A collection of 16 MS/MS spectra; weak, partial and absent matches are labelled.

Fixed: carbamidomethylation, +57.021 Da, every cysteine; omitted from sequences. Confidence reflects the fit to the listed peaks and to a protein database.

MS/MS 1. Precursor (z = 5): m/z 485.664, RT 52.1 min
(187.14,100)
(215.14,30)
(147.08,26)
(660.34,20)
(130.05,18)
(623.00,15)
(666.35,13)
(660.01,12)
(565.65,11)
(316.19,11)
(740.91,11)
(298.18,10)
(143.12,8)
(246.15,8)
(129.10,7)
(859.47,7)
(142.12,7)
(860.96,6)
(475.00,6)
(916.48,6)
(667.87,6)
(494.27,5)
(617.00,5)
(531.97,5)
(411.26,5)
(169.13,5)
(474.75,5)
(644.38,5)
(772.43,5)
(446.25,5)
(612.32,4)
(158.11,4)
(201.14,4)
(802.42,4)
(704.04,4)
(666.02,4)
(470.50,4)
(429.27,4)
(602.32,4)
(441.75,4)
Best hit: TITLEGDTLGKKHEHYNKLVQ
Confidence in the match: probable, 90%
Fragment assignments: {"187.14": "a2", "215.14": "b2", "147.08": "y1", "130.05": "y1-NH3", "623.00": "y16+++", "565.65": "y14+++", "316.19": "b3", "740.91": "y12++", "298.18": "b3-H2O", "246.15": "y2", "494.27": "y12+++", "531.97": "y13+++", "411.26": "b4-H2O", "666.02": "y17+++", "429.27": "b4"}

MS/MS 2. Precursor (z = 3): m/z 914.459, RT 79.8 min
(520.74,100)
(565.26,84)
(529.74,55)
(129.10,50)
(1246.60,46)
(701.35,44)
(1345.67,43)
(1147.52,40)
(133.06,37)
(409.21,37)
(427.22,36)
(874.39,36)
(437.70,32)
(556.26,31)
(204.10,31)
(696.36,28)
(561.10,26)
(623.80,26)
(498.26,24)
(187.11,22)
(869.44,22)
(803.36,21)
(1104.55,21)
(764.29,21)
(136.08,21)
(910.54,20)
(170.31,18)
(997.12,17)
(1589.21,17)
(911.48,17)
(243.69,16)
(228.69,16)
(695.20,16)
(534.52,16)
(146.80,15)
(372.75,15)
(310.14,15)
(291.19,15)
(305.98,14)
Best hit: DGSKESAGAATTAVVPVETTPAPLTDAAN
Confidence in the match: probable, 90%
Fragment assignments: {"565.26": "b13-H2O++", "529.74": "b12-H2O++", "1246.60": "b14", "701.35": "y7", "1345.67": "b15", "1147.52": "b13", "133.06": "y1", "427.22": "int PVET", "874.39": "b10", "437.70": "b10++", "204.10": "y2", "623.80": "b14++", "498.26": "int PLTDA", "869.44": "y9", "803.36": "b9"}

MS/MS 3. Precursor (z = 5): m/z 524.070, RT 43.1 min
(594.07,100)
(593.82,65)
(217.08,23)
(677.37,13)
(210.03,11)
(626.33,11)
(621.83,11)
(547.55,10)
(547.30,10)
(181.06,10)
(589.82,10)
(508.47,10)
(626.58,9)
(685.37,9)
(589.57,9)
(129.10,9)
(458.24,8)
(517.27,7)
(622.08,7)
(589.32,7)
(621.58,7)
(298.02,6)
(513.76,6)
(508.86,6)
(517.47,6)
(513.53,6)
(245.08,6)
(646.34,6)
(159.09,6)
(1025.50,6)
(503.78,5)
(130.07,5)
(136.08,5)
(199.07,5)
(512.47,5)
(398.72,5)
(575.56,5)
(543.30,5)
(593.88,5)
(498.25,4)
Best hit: DEWRPAERPTPKKPQDNLRPEG
Confidence in the match: uncertain, 60%
Fragment assignments: {"217.08": "a2", "677.37": "y18+++", "685.37": "y6", "458.24": "y4", "245.08": "b2", "159.09": "immonium W", "1025.50": "y9"}

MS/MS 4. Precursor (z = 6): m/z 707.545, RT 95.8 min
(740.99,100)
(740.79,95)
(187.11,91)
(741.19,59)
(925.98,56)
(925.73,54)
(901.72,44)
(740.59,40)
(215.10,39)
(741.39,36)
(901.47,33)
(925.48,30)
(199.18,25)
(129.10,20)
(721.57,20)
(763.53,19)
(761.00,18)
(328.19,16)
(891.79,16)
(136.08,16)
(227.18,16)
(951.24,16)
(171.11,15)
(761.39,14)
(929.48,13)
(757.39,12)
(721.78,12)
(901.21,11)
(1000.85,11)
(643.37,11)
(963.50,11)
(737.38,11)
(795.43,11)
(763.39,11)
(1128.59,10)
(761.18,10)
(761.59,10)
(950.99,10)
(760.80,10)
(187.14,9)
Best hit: DVIITPPYKVDNVLCEKDSKSYNYIKKFVERHWR
Confidence in the match: uncertain, 60%
Fragment assignments: {"187.11": "a2", "215.10": "b2", "328.19": "b3", "891.79": "y20+++", "136.08": "immonium Y", "929.48": "y21+++", "643.37": "y9++", "963.50": "y14++", "795.43": "y18+++", "1128.59": "y17++"}

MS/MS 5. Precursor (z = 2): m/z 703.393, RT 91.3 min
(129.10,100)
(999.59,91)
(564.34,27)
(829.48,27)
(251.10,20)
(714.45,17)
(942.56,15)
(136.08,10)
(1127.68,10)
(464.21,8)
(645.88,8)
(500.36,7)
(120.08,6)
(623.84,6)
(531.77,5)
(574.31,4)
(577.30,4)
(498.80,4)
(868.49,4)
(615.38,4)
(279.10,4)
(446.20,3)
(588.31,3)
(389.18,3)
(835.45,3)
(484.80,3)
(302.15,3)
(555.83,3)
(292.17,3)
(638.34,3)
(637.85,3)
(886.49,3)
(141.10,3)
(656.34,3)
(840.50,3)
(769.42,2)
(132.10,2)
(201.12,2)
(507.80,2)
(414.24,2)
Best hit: DYKGLDVDRLVI
Confidence in the match: probable, 90%
Fragment assignments: {"999.59": "y9", "564.34": "y10++", "829.48": "y7", "251.10": "a2", "714.45": "y6", "942.56": "y8", "136.08": "immonium Y", "1127.68": "y10", "464.21": "b4", "645.88": "y11++", "500.36": "y4", "531.77": "b9++", "577.30": "b5", "615.38": "y5", "279.10": "b2", "446.20": "b4-H2O", "588.31": "b10++", "389.18": "b3-H2O", "555.83": "y10-NH3++", "292.17": "int YK", "638.34": "b11++ 13C", "637.85": "b11++", "132.10": "y1", "414.24": "int KGLD"}

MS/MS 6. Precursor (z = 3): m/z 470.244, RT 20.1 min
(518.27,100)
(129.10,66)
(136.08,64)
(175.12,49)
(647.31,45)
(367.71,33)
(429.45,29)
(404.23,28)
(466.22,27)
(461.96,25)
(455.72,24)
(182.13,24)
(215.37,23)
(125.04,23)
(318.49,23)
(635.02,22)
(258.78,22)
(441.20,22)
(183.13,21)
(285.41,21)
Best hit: DKKLNYENTQR
Confidence in the match: probable, 90%
Fragment assignments: {"518.27": "y4", "136.08": "immonium Y", "175.12": "y1", "647.31": "y5", "404.23": "y3"}

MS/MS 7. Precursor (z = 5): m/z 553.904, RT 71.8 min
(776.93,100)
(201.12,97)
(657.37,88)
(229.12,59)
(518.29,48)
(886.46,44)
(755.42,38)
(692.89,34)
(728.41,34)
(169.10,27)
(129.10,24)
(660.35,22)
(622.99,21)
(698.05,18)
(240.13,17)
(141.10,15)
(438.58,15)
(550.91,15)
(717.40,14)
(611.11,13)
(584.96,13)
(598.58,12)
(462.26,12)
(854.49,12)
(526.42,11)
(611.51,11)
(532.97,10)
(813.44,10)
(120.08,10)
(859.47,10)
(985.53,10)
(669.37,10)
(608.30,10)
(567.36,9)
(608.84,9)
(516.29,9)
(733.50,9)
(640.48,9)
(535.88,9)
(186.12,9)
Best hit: DLVPLRTVMGMPAAPGKASKRPRTDT
Confidence in the match: probable, 90%
Fragment assignments: {"776.93": "y15++", "201.12": "a2", "657.37": "y12++", "229.12": "b2", "518.29": "y15+++", "692.89": "y13++", "728.41": "y14++", "169.10": "int PA", "240.13": "int PAA", "141.10": "int PA-CO", "438.58": "y12+++", "462.26": "y13+++", "813.44": "y23+++", "567.36": "int PLRTV", "608.84": "y11++", "516.29": "y9++", "186.12": "int GK"}

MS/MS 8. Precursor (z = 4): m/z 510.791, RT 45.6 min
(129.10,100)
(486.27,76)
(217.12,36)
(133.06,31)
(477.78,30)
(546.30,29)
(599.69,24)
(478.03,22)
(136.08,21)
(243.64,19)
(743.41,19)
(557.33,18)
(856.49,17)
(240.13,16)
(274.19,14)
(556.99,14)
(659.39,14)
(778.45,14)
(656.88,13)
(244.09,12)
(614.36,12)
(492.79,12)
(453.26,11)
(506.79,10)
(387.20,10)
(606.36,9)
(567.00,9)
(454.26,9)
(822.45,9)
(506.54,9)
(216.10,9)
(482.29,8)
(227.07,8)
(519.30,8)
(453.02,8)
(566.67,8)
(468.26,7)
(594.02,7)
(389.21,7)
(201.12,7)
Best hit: DQKLDKTNIKIEKPDRV
Confidence in the match: secure, 99%
Fragment assignments: {"486.27": "y4", "599.69": "y15+++", "243.64": "y4++", "743.41": "y6", "557.33": "y14+++ 13C", "856.49": "y7", "274.19": "y2", "556.99": "y14+++", "778.45": "y13++", "656.88": "y11++", "244.09": "b2", "614.36": "y5", "492.79": "y8++", "506.79": "prec-NH3++++ 13C", "606.36": "y10++", "506.54": "prec-NH3++++", "216.10": "a2", "227.07": "b2-NH3", "519.30": "y13+++", "468.26": "y4-H2O", "389.21": "y3"}

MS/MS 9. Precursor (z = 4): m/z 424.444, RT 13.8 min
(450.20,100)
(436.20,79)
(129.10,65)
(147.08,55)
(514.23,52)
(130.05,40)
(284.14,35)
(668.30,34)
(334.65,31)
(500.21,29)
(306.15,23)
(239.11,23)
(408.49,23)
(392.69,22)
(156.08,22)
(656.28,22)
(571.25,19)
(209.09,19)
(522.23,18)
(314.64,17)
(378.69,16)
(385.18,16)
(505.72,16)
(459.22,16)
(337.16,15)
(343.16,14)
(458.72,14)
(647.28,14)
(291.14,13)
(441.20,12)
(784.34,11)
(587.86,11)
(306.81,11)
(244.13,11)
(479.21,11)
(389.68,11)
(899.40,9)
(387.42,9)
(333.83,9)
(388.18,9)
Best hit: DKMCRAHQPADTHQ
Confidence in the match: secure, 99%
Fragment assignments: {"450.20": "b7++", "147.08": "y1", "514.23": "b8++", "130.05": "y1-NH3", "284.14": "y2", "668.30": "y6", "334.65": "y6++", "500.21": "y4", "239.11": "int TH", "571.25": "y5", "522.23": "int PADTH", "385.18": "y3", "505.72": "b8-NH3++", "343.16": "b8+++", "647.28": "b11-NH3++", "441.20": "b7-H2O++", "244.13": "b2", "389.68": "y7-H2O++", "899.40": "b7", "388.18": "int CRA"}

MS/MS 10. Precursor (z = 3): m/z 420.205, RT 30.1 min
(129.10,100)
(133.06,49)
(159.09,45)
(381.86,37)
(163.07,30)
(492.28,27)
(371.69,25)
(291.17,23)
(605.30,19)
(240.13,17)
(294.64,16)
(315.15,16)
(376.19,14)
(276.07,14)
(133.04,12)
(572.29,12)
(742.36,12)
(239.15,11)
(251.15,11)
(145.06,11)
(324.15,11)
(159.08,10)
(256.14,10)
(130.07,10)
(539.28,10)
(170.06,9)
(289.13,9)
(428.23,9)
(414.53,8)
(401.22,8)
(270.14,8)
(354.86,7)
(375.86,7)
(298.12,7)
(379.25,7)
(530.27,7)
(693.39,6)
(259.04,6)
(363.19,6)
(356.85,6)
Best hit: DCKIHWQKSG
Confidence in the match: secure, 99%
Fragment assignments: {"159.09": "immonium W", "381.86": "y9+++", "163.07": "y2", "492.28": "y8++", "371.69": "y6++", "291.17": "y3", "605.30": "y5", "294.64": "y5-NH3++", "276.07": "b2", "133.04": "immonium C(cam)", "572.29": "y9++", "742.36": "y6", "145.06": "y2-H2O", "539.28": "int CKIH", "428.23": "y7++", "414.53": "prec-NH3+++", "401.22": "y4-H2O", "379.25": "int KIH", "530.27": "int WQKS"}

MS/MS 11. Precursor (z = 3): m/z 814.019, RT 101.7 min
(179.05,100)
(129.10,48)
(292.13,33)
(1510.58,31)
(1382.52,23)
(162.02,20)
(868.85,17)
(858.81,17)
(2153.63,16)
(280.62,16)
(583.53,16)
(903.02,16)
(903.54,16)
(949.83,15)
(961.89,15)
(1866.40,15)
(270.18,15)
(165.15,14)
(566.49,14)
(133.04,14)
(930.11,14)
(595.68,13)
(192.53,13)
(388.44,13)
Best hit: DAGGFCQRCGSGEQPEWILLC
Confidence in the match: probable, 90%
Fragment assignments: {"179.05": "y1", "292.13": "y2", "1510.58": "b14", "1382.52": "b13", "868.85": "b16++", "961.89": "b17++", "133.04": "immonium C(cam)"}

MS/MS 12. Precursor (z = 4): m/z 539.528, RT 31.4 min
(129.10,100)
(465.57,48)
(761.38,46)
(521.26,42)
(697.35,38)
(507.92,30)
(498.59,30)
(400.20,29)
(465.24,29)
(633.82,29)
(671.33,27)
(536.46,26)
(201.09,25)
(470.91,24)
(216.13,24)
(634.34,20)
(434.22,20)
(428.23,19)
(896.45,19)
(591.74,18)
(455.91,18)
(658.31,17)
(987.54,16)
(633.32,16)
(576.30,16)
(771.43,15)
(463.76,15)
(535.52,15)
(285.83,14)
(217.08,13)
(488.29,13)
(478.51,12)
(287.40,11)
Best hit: DESRVALSRHNQQISSKEA
Confidence in the match: probable, 90%
Fragment assignments: {"465.57": "b12+++ 13C", "761.38": "b13++", "521.26": "y5", "697.35": "b12++", "507.92": "b13+++", "465.24": "b12+++", "201.09": "y2-H2O", "634.34": "y6", "434.22": "y4", "896.45": "b16-NH3++", "658.31": "b6", "633.32": "b11++", "576.30": "b10++", "217.08": "a2", "478.51": "y17++++"}

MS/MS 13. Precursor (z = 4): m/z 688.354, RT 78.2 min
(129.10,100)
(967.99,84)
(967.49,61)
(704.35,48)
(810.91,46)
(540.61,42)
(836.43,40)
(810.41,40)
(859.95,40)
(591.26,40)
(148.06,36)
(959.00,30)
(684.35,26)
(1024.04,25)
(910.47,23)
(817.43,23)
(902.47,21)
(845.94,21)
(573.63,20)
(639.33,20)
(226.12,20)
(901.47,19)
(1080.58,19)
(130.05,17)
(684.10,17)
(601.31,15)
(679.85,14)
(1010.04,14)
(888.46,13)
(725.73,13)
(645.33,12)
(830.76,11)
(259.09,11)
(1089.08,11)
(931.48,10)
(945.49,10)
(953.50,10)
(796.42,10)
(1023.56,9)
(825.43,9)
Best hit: DKGEIRVGSRYQTEVTNLLKEGEE
Confidence in the match: probable, 90%
Fragment assignments: {"967.99": "b17++ 13C", "967.49": "b17++", "704.35": "y6", "810.91": "b14++ 13C", "540.61": "b14+++", "836.43": "y22+++", "810.41": "b14++", "859.95": "b15++", "591.26": "y5", "148.06": "y1", "684.35": "prec-NH3++++ 13C", "1024.04": "b18++", "910.47": "b16++", "817.43": "y7", "573.63": "b15+++", "226.12": "b2-H2O", "901.47": "b16-H2O++", "1080.58": "b19++", "130.05": "y1-H2O", "684.10": "prec-NH3++++", "645.33": "b17+++", "259.09": "y2-H2O", "931.48": "y8"}

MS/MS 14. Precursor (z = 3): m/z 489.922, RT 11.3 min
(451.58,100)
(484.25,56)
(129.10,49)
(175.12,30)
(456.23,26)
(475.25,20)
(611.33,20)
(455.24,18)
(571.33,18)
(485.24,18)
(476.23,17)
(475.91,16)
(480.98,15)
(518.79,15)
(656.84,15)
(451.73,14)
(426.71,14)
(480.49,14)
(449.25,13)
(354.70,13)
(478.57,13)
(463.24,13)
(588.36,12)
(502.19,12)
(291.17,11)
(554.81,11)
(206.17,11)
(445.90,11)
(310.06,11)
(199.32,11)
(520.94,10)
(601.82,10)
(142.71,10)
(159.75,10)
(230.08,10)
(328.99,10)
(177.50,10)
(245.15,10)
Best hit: DNNARATHVSRAR
Confidence in the match: probable, 90%
Fragment assignments: {"451.58": "y12+++", "484.25": "prec-NH3+++", "175.12": "y1", "456.23": "int NNAR", "611.33": "y11-NH3++", "571.33": "y5-NH3", "518.79": "y9-NH3++", "449.25": "y8++", "354.70": "y6-NH3++", "588.36": "y5", "230.08": "b2", "245.15": "y4++"}

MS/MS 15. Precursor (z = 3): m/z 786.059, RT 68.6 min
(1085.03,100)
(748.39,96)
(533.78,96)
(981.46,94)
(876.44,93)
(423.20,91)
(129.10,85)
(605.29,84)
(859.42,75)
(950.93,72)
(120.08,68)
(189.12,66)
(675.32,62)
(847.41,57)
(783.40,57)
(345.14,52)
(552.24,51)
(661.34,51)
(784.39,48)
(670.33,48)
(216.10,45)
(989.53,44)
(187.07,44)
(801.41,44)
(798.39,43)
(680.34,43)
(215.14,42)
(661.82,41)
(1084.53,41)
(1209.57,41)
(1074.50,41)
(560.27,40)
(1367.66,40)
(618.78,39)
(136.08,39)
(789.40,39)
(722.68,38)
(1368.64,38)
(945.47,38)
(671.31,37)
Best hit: DAVHEKTEAIDSAIQSKTNELG
Confidence in the match: probable, 90%
Fragment assignments: {"1085.03": "b20++ 13C", "748.39": "y7", "981.46": "b9", "876.44": "y8", "423.20": "b4", "605.29": "b11++", "859.42": "y8-NH3", "189.12": "y2", "675.32": "b13-H2O++", "345.14": "int TNE", "552.24": "b5", "216.10": "int QS", "989.53": "y9", "187.07": "b2", "680.34": "b6", "1084.53": "b20++", "1209.57": "b11", "1367.66": "b13"}

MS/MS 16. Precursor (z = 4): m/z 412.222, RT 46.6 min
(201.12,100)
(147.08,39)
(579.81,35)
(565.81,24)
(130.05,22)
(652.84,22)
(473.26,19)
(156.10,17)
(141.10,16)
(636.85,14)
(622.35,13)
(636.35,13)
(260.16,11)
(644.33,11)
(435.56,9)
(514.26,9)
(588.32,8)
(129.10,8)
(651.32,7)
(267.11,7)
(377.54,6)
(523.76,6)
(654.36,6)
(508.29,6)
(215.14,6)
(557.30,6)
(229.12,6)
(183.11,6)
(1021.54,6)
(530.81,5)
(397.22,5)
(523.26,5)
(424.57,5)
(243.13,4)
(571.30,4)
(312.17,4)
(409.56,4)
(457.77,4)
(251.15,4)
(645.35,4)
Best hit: DIIEDRHLKEHLQ
Confidence in the match: secure, 99%
Fragment assignments: {"201.12": "a2", "147.08": "y1", "579.81": "y9-NH3++", "130.05": "y1-NH3", "652.84": "y10++", "473.26": "y11+++", "636.35": "y5-H2O", "260.16": "y2", "644.33": "y10-NH3++", "435.56": "y10+++", "514.26": "int IEDR", "588.32": "y9++", "267.11": "int EH", "654.36": "y5", "508.29": "int HLKE", "229.12": "b2", "530.81": "y8++", "397.22": "y3", "243.13": "y2-NH3", "251.15": "int HL"}

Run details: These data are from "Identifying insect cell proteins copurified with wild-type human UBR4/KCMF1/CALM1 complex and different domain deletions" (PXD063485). Taxonomy: Trichoplusia ni. Sample details: strain: High Five cells; material: purified recombinant human UBR4/KCMF1/CALM1 complex with copurified insect proteins; extract: HisTrap affinity and size-exclusion purification. The protein sample was treated with Asp-N for digestion. Instrument: Orbitrap Exploris 480 (fragmentation by HCD).